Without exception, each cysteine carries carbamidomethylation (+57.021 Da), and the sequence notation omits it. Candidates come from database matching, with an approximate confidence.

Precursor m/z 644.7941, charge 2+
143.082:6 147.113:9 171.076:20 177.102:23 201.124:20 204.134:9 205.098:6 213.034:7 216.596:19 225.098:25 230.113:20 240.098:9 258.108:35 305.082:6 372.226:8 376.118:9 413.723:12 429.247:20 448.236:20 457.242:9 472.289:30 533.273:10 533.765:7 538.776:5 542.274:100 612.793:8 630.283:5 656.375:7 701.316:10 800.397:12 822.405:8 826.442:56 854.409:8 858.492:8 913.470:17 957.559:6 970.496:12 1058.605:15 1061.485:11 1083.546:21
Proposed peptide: (ac)-M(ox)DALVAHCSAR
P(correct): 0.90
Elemental formula: C51H85N17O18S2; Monoisotopic mass: 1287.5700 Da; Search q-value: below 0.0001; Organism: Bos taurus; Neutral mass: 1287.574 Da; Order not shown by the fragments: M1-D2, H7-R11
Ion assignments:
m/z 448.24: y8-18(2+)
m/z 913.47: y8
m/z 800.40: y7
m/z 701.32: y6
m/z 457.24: y8(2+)
m/z 376.12: b3
m/z 612.79: precursor-64(2+)
m/z 305.08: b2
m/z 630.28: y5

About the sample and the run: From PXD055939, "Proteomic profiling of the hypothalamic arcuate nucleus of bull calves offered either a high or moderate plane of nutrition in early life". Source species: Bos taurus. The sample: material: hypothalamic arcuate nucleus. Proteins were proteolysed with trypsin. Instrument: Q Exactive HF; fragmentation: HCD.